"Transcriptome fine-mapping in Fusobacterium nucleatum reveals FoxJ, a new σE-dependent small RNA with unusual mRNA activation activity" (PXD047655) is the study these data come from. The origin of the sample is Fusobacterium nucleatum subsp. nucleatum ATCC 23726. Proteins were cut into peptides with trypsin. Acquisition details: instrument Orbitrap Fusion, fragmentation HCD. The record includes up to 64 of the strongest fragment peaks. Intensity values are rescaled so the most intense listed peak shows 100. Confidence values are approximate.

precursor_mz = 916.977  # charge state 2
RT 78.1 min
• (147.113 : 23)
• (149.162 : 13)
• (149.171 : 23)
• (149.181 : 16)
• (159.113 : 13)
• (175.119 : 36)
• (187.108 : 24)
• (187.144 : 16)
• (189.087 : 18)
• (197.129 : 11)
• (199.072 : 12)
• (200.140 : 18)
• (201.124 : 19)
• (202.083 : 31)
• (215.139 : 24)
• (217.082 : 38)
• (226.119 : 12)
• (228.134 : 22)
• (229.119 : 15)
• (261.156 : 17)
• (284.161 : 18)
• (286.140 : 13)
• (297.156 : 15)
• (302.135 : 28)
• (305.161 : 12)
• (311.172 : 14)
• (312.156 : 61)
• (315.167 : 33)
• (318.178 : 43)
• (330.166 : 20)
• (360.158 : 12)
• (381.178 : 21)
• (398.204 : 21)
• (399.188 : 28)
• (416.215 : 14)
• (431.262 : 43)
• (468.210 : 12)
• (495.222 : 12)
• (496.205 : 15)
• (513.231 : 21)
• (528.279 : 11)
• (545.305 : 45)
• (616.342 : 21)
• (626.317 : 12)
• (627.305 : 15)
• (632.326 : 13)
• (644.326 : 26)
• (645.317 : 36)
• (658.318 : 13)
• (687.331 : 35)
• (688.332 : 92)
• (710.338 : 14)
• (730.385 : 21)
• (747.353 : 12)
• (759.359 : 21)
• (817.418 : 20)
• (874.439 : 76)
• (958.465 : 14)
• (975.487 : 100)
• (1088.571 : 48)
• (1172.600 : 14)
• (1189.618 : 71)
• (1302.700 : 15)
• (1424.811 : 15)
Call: DTISNLTLTGSNANLGNK
P(correct): 0.90
Modifications: none
Theoretical neutral mass: 1831.9276 Da
Explained intensity: 64%
Cleavages seen: 15 of 17
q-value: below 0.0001
Protein: DUF4357 domain-containing protein (HMPREF0397_1328, D5RDP3)
Residues: 485-502
Observed mass: 1831.939 Da
Residues the ladder does not order: D1-T2, S4-N5
Peak identities:
147.113  y1
187.144  internal TI-CO
189.087  a2
197.129  internal TI-H2O
199.072  b2-H2O
200.140  internal NL-CO
201.124  internal IS
202.083  internal SN
215.139  internal TI
217.082  b2
228.134  internal NL
261.156  y2
297.156  internal ISN-H2O
312.156  b3-H2O
315.167  internal ISN
318.178  y3
330.166  b3
399.188  b4-H2O
416.215  internal TISN
431.262  y4
513.231  b5-H2O
528.279  y5-NH3
545.305  y5
616.342  y6
626.317  b6-H2O
627.305  b6-NH3
644.326  b6
730.385  y7
817.418  y8
874.439  y9
958.465  y10-NH3
975.487  y10
1088.571  y11
1172.600  y12-NH3
1189.618  y12
1302.700  y13